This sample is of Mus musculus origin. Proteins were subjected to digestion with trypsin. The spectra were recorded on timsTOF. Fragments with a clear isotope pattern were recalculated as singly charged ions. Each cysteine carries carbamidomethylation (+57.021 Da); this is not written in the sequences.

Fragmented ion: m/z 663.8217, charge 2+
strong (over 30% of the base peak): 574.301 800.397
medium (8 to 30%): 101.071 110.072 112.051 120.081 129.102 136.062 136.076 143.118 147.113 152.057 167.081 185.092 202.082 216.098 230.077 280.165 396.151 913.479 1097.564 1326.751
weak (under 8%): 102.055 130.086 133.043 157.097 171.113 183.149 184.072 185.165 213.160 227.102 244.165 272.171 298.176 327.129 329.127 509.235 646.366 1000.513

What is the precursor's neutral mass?
Multiplying (m/z − 1.00728) by 2 gives a neutral mass of 1325.629 Da.

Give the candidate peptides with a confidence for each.
NDPSLPEPACVK
Confidence: confident, 99%

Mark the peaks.
102.055  imm. E
129.102  y1-H2O
130.086  y1-NH3
133.043  imm. C(cam)
147.113  y1
157.097  internal PS-CO
167.081  internal PS-H2O
185.092  internal PS
202.082  a2
227.102  internal PE
230.077  b2
280.165  internal PSL-H2O
298.176  internal PSL
327.129  b3
329.127  internal PAC
396.151  b4-H2O
509.235  b5-H2O
574.301  y5
800.397  y7
913.479  y8
1000.513  y9
1097.564  y10

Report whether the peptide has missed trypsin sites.
No missed cleavages.

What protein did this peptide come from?
Asparagine--tRNA ligase, cytoplasmic (Nars1, Q8BP47), residues 116 to 127.